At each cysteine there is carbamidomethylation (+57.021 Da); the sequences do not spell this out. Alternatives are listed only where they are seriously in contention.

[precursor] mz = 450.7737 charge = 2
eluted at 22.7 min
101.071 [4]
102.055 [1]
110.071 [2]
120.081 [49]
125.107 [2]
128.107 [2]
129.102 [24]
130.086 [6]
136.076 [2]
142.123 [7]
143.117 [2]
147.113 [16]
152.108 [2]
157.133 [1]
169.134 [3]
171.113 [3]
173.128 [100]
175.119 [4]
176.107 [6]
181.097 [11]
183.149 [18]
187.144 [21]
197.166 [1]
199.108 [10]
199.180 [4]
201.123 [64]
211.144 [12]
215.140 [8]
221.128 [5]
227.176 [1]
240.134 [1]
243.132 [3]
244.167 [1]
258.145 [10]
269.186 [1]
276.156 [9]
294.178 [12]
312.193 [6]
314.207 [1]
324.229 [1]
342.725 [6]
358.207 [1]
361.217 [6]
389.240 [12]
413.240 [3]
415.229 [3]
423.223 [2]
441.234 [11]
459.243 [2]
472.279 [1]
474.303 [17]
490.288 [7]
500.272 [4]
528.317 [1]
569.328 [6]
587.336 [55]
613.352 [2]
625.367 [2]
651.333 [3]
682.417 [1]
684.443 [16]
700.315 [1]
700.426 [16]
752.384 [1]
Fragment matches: imm(E) = 102.06, y1-H2O = 129.10, y1-NH3 = 130.09, y1 = 147.11, internal-PT-CO = 171.11, a2 = 173.13, internal-PT-H2O = 181.10, internal-IP-CO = 183.15, internal-TL-CO = 187.14, internal-PT = 199.11, internal-LI-CO = 199.18, b2 = 201.12, internal-IP = 211.14, internal-TL = 215.14, internal-LI = 227.18, internal-LE = 243.13, y2-H2O = 258.15, y2 = 276.16, internal-IPT = 312.19, b3 = 314.21, internal-LIP = 324.23, y3 = 389.24, internal-PTLE = 441.23, y4-H2O = 472.28, y4 = 490.29, y5-H2O = 569.33, y5 = 587.34, y6-H2O = 682.42, y6 = 700.43
Interpretation: SLIPTLEK
Posterior probability: 0.99
Also possible: n/a
PTMs: none
Elemental formula: C41H73N9O13
Calculated monoisotopic mass: 899.5328 Da
Precursor mass error: +0.1 ppm
Matched intensity: 71%
Bonds covered: 6 of 7
Measured neutral mass: 899.533 Da
Residues the ladder does not order: S1-L2

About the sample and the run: Sample species: Homo sapiens. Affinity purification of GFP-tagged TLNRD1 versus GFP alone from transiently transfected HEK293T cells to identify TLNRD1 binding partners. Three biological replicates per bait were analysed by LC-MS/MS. Digest: trypsin. Data were collected with HCD fragmentation on Orbitrap Fusion Lumos.